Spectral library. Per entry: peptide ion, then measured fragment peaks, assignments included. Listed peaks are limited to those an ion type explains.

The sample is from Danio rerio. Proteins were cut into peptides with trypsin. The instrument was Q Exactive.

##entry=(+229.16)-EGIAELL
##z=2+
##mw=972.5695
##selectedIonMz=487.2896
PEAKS
529.319 / 999 b3
600.355 / 900 b4
416.234 / 828 b2
729.397 / 596 b5
501.325 / 376 a3
701.403 / 304 a5
572.360 / 117 a4
230.170 / 117 tag ion
359.214 / 110 b1
331.219 / 106 a1
132.102 / 78 y1
//
Conf.: secure

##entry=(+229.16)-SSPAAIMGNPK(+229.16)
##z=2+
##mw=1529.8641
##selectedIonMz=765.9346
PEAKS
230.170 / 999 tag ion
473.329 / 820 y2
643.362 / 470 b5
644.394 / 287 y4
756.443 / 195 b6
404.236 / 192 b2
1058.548 / 185 b9
289.208 / 171 a1
//
Conf.: secure

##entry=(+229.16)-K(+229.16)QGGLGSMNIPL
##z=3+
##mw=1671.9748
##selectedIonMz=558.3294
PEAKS
229.155 / 999 y2
543.839 / 620 b7++
666.379 / 457 b9++
230.170 / 323 tag ion
500.322 / 234 b6++
609.356 / 107 b8++
471.811 / 98 b5++
1086.669 / 86 b7
104.053 / 73 M immonium
101.072 / 52 Q immonium
//
Conf.: secure